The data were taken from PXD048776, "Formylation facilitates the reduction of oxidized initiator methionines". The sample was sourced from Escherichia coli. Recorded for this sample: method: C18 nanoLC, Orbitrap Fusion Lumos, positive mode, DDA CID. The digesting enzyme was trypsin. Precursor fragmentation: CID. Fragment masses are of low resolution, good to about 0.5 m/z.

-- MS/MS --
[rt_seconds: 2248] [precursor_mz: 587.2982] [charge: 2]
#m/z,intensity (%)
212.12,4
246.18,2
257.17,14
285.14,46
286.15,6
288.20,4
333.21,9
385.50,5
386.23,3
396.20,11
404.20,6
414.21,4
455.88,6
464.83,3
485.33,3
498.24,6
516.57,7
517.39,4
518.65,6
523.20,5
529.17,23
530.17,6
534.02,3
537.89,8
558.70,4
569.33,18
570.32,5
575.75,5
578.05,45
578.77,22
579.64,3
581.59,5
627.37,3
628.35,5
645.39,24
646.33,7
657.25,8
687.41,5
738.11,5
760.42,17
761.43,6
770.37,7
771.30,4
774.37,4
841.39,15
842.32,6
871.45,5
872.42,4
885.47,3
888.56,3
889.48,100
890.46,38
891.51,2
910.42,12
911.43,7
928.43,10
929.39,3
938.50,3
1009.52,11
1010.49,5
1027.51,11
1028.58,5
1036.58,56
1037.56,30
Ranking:
- HFEDQLASVK - 99%
Elemental formula: C52H80N14O17 | Monoisotopic mass: 1172.5826 Da | Intensity explained: 76% | Cleavages seen: 9 of 9 | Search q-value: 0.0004 | From protein: Isocitrate lyase (aceA, P0A9G6) | Order taken from the database: none
Explained peaks: y2 246.18, a2 257.17, b2 285.14, y3 333.21, b3-H2O 396.20, y4 404.20, b3 414.21, b4 529.17, b4 isotope 530.17, precursor-H2O++ 578.05, y6-H2O 627.37, y6-NH3 628.35, y6 645.39, y6 isotope 646.33, b5 657.25, y7 760.42, y7 isotope 761.43, b6 770.37, b6 isotope 771.30, b7 841.39, b7 isotope 842.32, y8-H2O 871.45, y8 889.48, y8 isotope 890.46, b8-H2O 910.42, b8 928.43, b8 isotope 929.39, b9-H2O 1009.52, b9 1027.51, b9 isotope 1028.58, y9 1036.58, y9 isotope 1037.56